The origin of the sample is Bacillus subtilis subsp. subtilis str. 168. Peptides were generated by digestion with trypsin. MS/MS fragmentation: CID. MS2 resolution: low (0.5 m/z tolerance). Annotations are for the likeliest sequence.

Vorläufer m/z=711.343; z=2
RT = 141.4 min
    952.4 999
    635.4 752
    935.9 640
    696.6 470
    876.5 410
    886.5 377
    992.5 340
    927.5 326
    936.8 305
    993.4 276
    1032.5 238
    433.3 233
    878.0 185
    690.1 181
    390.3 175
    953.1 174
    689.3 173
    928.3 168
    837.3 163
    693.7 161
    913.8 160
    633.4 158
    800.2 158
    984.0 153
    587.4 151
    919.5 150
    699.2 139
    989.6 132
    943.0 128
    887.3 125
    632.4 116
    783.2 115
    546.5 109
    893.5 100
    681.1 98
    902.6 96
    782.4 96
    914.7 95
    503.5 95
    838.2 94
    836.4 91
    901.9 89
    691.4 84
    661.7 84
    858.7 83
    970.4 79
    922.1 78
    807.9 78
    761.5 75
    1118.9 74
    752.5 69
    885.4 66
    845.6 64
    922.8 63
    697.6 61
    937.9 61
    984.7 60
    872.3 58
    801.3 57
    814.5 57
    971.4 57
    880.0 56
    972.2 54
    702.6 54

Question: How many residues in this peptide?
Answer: Residue count: 11.

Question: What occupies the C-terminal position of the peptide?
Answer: Lysine, written K.

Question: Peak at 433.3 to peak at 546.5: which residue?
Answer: A gap of 113.2 fits leucine or isoleucine (L/I), residue mass 113.1.

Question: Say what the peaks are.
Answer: y3 +NEK = 390.3; y4 +L = 503.5; y5 +E = 632.4; y6 +E = 761.5; y7 +D = 876.5; y8 +I = 989.6; b3 +[Carbamyl]-LFE = 433.3; b4 +I = 546.5; b7 +DEE = 919.5; b8 +L = 1032.5; y10++ or a5 = 633.4

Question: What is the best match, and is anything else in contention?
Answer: [Carbamyl]-LFEIDEELNEK, fairly high

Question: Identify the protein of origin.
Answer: Polyribonucleotide nucleotidyltransferase (pnp, P50849), residues 235 to 245.

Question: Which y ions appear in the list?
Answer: y3, y4, y5, y6, y7 and y8.

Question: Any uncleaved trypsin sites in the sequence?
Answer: Zero missed sites.